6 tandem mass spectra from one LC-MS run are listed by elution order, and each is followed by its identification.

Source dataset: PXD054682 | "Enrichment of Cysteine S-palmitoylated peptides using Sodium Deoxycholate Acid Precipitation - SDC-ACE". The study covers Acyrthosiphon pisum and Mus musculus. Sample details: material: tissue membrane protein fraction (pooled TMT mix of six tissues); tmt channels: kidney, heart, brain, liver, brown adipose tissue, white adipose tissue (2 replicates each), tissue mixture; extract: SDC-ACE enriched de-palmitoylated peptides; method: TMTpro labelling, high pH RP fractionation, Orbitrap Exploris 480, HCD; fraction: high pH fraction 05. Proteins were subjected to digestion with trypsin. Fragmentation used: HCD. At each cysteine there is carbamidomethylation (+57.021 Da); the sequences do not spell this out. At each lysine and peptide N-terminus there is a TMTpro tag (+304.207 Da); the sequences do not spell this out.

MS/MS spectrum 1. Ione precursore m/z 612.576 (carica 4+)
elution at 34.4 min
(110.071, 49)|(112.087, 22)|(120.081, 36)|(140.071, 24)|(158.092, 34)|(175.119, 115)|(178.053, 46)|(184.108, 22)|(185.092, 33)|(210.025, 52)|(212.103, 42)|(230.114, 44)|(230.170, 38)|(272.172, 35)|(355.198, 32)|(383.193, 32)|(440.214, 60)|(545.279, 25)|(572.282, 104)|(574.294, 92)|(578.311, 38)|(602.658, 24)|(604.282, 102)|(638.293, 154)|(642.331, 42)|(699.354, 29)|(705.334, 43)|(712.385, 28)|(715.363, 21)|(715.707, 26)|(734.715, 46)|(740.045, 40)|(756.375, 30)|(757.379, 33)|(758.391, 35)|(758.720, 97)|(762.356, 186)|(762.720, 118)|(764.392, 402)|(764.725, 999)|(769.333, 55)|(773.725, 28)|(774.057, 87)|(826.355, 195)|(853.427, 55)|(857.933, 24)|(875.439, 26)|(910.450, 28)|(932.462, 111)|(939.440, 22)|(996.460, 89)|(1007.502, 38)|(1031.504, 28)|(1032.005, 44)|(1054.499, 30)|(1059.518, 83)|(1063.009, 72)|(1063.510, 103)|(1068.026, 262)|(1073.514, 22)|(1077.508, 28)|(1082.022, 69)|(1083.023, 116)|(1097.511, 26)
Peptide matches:
* SGECGRKGPGPGGPGGAGGAR (0.90)
Modified residues: only the fixed ones
Species: Mus musculus
Residues whose order the peaks leave open: S1-E3, C4-G8, G15-G18
Labelled peaks: R-17 immonium (112.087), y1-17 (158.092), y1 (175.119), y7 (545.279), b3 (578.311), b13(3+) (602.658), y8 (642.331), y9 (699.354), b8-17(2+) (712.385), b18(3+) (715.707), b19(3+) (734.715), y10 (756.375), b20(3+) (758.391), y11 (853.427), y12 (910.450), y13 (1007.502)

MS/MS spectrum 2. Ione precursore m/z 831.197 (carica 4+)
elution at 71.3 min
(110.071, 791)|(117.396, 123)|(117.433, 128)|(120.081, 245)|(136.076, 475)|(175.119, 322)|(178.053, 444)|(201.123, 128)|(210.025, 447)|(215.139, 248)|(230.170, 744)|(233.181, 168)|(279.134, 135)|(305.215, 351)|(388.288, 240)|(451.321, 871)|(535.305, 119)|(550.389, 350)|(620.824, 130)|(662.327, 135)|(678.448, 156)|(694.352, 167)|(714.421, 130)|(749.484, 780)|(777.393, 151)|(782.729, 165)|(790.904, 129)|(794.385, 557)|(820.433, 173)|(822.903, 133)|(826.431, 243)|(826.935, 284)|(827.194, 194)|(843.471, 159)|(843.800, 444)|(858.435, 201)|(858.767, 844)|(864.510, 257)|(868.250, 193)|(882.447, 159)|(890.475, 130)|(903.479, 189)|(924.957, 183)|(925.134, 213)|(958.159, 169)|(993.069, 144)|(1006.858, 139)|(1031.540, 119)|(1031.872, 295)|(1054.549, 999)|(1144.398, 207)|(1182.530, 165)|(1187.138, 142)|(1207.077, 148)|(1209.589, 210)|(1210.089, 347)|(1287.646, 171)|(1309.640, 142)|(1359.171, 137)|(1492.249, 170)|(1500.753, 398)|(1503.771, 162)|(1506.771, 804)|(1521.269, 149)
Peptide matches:
* TEGSDLCDRVSEMQKLDAQVK (0.90)
Modified residues: only the fixed ones
Species: Mus musculus
Residues whose order the peaks leave open: T1-E2, G3-D5, L6-D8, R9-L16
Labelled peaks: cleaved tag (305.215), y1 (451.321), b2 (535.305), y2 (550.389), y3 (678.448), y4 (749.484), b5 (794.385), parent-17(4+) (826.935), y16(3+) (843.471), y16(3+) iso1 (843.800), b17(3+) (858.435), y5 (864.510), b8 (1182.530)

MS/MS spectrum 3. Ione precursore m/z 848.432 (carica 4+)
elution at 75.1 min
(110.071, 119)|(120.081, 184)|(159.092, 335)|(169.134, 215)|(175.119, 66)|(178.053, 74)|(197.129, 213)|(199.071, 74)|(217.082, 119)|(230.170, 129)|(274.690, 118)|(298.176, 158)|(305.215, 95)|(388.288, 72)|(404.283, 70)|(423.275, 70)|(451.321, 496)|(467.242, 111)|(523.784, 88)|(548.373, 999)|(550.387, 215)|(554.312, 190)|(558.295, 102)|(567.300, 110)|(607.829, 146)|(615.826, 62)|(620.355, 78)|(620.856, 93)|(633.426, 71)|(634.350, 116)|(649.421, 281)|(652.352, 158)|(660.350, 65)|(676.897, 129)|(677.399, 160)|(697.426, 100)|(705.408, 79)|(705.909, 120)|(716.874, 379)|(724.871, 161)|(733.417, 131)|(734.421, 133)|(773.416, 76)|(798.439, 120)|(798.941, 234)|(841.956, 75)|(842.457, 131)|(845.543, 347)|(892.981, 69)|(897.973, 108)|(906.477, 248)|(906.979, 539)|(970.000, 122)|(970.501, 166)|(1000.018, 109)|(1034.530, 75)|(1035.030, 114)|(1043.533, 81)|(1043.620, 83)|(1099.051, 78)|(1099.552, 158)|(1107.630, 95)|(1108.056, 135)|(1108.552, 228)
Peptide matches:
* AYHEQLSVSEITNACFEPANQM(ox)VK (0.90)
Modified residues: oxidation on M22
Species: Acyrthosiphon pisum
Residues whose order the peaks leave open: A1-Q5, V8-S9, I11-E17, P18-Q21
Labelled peaks: H immonium (110.071), F immonium (120.081), cleaved tag (305.215), y1 (451.321), b5(2+) (467.242), b6(2+) (523.784), y2 (550.387), y7(2+) (554.312), b7-18(2+) (558.295), b7(2+) (567.300), b8-18(2+) (607.829), y3-64 (633.426), b9(2+) (660.350), y3 (697.426), b10(2+) (724.871), y7-64 (1043.620)

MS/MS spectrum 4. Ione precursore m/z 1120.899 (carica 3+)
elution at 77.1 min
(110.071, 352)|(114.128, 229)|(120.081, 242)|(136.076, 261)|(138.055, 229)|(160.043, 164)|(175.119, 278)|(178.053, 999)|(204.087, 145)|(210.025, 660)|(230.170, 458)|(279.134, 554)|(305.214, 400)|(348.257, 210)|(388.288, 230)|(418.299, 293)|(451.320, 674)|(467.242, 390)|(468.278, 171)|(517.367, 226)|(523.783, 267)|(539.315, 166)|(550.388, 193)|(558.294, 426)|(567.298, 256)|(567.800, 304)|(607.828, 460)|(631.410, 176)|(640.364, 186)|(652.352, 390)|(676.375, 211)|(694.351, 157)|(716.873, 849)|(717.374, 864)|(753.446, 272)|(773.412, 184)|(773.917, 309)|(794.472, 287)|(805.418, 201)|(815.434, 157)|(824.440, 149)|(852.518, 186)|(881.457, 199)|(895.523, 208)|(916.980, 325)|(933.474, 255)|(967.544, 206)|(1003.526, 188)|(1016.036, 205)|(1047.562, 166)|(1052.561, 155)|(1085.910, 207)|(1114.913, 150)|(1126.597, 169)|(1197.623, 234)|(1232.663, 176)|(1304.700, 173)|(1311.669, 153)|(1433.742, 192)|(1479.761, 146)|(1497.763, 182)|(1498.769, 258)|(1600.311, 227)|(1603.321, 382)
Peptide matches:
* AYHEQLSVGEITNACFEPANQM(ox)VK (0.90)
Modified residues: oxidation on M22
Species: Acyrthosiphon pisum
Residues whose order the peaks leave open: A1-Y2, G9-M22
Labelled peaks: H immonium (110.071), F immonium (120.081), Y immonium (136.076), cleaved tag (305.214), a1 (348.257), y1 (451.320), b5(2+) (467.242), b6(2+) (523.783), b2 (539.315), y2 (550.388), b7-18(2+) (558.294), b7(2+) (567.298), b7(2+) iso1 (567.800), b8-18(2+) (607.828), b3 (676.375), b4 (805.418), b5 (933.474), b8 (1232.663), y10-64 (1479.761)

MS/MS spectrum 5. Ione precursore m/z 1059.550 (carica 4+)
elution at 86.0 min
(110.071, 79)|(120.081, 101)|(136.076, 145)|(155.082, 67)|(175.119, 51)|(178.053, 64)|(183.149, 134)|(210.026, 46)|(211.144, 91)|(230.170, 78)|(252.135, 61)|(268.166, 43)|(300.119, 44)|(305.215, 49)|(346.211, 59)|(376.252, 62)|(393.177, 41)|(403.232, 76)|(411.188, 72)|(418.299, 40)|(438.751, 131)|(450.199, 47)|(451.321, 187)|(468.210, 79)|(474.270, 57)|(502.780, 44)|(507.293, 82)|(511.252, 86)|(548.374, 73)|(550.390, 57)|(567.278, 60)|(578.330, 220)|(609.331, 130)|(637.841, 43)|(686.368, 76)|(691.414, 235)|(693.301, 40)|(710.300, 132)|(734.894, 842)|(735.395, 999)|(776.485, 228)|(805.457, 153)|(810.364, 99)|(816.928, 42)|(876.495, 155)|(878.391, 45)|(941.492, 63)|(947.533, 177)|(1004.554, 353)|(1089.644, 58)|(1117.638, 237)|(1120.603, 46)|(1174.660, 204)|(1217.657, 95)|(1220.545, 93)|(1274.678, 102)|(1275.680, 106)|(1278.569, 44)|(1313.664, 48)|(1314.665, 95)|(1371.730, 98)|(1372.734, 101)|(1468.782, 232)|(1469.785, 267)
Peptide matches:
* AMAINAAGIGPPSEPSDPAVAGDPIYPPGPPSCPEVK (0.99)
Modified residues: only the fixed ones
Species: Mus musculus
Residues whose order the peaks leave open: P11-Y26, P31-C33, P34-E35
Labelled peaks: Y immonium (136.076), int. GP (155.082), int. PI-28 (183.149), int. PI (211.144), int. GPP (252.135), int. IGP (268.166), int. PSD (300.119), cleaved tag (305.215), b1 (376.252), int. PPSE (411.188), y1 (451.321), int. PSDPA (468.210), b2 (507.293), int. PAVAGD (511.252), y2 (550.390), int. PSDPAV (567.278), b3 (578.330), y8(2+) (609.331), y9(2+) (637.841), y10(2+) (686.368), b4 (691.414), y11(2+) (734.894), y11(2+) iso1 (735.395), y4 (776.485), b5 (805.457), b6 (876.495), b7 (947.533), b8 (1004.554), a9 (1089.644), b9 (1117.638), y7 (1120.603), b10 (1174.660), y8 (1217.657), y9 (1274.678), y9 iso1 (1275.680), y10 (1371.730), y10 iso1 (1372.734), y11 (1468.782), y11 iso1 (1469.785)

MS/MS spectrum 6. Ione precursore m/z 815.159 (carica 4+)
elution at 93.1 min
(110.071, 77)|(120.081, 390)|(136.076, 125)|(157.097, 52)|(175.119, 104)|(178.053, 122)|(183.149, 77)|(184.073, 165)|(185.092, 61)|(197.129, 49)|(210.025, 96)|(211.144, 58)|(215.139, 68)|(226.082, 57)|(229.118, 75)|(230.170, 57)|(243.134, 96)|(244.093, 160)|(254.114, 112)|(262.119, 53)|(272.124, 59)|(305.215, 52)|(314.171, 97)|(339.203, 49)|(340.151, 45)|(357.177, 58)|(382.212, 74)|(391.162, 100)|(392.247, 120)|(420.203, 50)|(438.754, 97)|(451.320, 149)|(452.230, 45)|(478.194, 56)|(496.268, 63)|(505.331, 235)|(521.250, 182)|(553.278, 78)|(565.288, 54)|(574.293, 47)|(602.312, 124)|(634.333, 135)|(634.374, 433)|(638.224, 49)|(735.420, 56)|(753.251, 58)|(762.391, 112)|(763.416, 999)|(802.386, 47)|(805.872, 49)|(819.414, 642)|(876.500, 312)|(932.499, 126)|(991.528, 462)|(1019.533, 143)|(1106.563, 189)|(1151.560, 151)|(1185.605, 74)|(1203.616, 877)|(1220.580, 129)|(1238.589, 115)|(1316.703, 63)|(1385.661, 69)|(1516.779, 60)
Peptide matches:
* SIEELDCSFNEIEALPSSIGQLTNMR (0.99)
Modified residues: only the fixed ones
Species: Mus musculus
Residues whose order the peaks leave open: N10-I12, E13-A14, N24-M25
Labelled peaks: F immonium (120.081), int. PS-28 (157.097), y1 (175.119), int. LP-28 (183.149), int. PS (185.092), int. LT-18 (197.129), int. LP (211.144), int. LT (215.139), int. NE-18 (226.082), int. LD (229.118), int. IE (243.134), int. NE (244.093), int. PSS-18 (254.114), int. FN (262.119), int. PSS (272.124), cleaved tag (305.215), int. IEA (314.171), int. NEI (357.177), int. FNE (391.162), b1 (392.247), y3 (420.203), int. SFNE (478.194), b2 (505.331), y4 (521.250), y11(2+) (602.312), y5 (634.333), b3 (634.374), a4 (735.420), y6 (762.391), b4 (763.416), y7-17 (802.386), y7 (819.414), b5 (876.500), y8 (932.499), b6 (991.528), y9 (1019.533), y10 (1106.563), b7 (1151.560), y11-18 (1185.605), y11 (1203.616), b8-18 (1220.580), b8 (1238.589), y12 (1316.703), b9 (1385.661), y14 (1516.779)